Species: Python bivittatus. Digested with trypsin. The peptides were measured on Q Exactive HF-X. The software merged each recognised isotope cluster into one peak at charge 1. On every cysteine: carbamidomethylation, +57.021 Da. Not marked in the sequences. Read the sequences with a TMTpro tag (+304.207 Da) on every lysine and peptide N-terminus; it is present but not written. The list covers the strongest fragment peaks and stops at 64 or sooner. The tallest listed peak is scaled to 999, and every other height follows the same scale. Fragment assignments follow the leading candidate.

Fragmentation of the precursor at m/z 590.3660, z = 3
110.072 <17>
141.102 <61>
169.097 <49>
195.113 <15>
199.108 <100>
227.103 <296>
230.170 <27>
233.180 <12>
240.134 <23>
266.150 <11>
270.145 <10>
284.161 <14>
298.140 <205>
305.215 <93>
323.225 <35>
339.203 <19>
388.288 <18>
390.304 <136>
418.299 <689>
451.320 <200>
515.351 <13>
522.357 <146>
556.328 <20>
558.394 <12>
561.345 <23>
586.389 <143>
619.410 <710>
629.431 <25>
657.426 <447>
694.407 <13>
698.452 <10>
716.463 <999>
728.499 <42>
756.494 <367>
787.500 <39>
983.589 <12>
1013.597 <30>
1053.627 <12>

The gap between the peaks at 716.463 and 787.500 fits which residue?
Gap 71.037: alanine (A), residue mass 71.037.

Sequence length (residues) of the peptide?
Residues: 12.

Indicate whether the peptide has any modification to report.
No reportable modification.

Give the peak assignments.
141.102 -> int. PA-CO, 169.097 -> int. PA, 195.113 -> int. PP, 199.108 -> int. PE-CO, 227.103 -> int. PE, 240.134 -> int. PAA, 266.150 -> int. APP, 298.140 -> int. PEA, 305.215 -> tag ion, 339.203 -> int. PAAV, 390.304 -> a1+, 418.299 -> b1+, 451.320 -> y1+, 515.351 -> b2+, 522.357 -> y2+, 558.394 -> a3+, 586.389 -> b3+, 619.410 -> y3+, 629.431 -> a4+, 657.426 -> b4+, 698.452 -> y4-H2O+, 716.463 -> y4+, 728.499 -> a5+, 756.494 -> b5+, 787.500 -> y5+, 1013.597 -> y7+, 1053.627 -> b8+

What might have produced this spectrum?
IPAAVPEAPPAK
Posterior probability: 99%

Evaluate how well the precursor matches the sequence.
The calculated value is m/z 590.3654, and the resulting error is +1.0 ppm.

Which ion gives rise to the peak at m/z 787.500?
The peak at m/z 787.500 comes from y5+, that is, the last 5 residues (APPAK), charge 1+.

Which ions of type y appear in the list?
y1, y2, y3, y4, y5 and y7.